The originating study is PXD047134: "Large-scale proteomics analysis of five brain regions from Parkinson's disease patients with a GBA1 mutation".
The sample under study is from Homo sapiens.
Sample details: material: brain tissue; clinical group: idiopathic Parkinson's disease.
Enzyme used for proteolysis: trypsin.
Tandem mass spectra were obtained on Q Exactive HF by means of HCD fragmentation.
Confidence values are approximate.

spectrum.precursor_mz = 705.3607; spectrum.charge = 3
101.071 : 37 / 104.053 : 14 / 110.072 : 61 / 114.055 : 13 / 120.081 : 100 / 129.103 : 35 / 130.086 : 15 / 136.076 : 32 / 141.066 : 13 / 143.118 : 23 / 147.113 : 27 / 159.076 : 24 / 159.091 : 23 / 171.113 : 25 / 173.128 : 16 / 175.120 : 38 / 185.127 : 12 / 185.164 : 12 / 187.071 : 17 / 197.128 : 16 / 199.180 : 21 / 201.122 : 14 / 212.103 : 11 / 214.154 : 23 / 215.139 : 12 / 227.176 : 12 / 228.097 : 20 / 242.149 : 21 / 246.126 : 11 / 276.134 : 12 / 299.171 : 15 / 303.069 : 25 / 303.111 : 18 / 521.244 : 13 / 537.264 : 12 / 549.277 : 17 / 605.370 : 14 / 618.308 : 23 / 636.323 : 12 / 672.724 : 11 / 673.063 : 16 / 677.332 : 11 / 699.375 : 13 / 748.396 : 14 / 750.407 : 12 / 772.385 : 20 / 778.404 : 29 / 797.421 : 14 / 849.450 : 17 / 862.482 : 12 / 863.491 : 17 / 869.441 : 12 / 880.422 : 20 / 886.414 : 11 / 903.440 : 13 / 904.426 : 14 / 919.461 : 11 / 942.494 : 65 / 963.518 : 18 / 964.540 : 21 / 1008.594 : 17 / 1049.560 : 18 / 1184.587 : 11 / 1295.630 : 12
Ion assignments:
  101.071 a1
  110.072 H immonium
  120.081 F immonium
  129.103 y1-H2O
  130.086 y1-NH3
  147.113 y1
  201.122 y2-NH3
  214.154 a2
  242.149 b2
  521.244 b9-H2O++
  537.264 internal PNLPD
  618.308 y6
  772.385 y14++
  797.421 b14++
  880.422 y16++
  904.426 b8-H2O
  942.494 y9
Peptide matches:
1. QLLTDFCTHLPNLPDSTAK, probability 80%